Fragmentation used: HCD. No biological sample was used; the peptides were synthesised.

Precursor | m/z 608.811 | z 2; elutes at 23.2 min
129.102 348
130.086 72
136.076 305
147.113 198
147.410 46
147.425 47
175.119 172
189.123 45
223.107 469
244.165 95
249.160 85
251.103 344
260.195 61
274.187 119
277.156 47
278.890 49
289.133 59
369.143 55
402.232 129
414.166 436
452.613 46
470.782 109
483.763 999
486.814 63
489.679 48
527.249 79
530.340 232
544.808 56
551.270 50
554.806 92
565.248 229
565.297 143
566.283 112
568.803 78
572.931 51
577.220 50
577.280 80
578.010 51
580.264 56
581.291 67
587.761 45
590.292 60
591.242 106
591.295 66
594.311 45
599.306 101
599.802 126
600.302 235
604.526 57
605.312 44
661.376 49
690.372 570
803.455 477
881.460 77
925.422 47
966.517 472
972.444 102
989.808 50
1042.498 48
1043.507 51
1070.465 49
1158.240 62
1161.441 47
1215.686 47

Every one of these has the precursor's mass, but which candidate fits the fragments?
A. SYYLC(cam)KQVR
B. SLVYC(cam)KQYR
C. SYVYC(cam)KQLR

Answer: A, SYYLC(cam)KQVR.

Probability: 99%
Peak identities: imm Y = 136.08, y1 = 175.12, a2 = 223.11, internal YL-CO = 249.16, b2 = 251.10, y2 = 274.19, internal YL = 277.16, internal C(cam)K = 289.13, y6++ = 402.23, b3 = 414.17, y7++ = 483.76, b4 = 527.25, y4 = 530.34, y8++ = 565.30, p-H2O++ = 599.80, p-NH3++ = 600.30, y5 = 690.37, y6 = 803.46, b7-H2O = 925.42, y7 = 966.52, b8 = 1042.50, b8 M+1 = 1043.51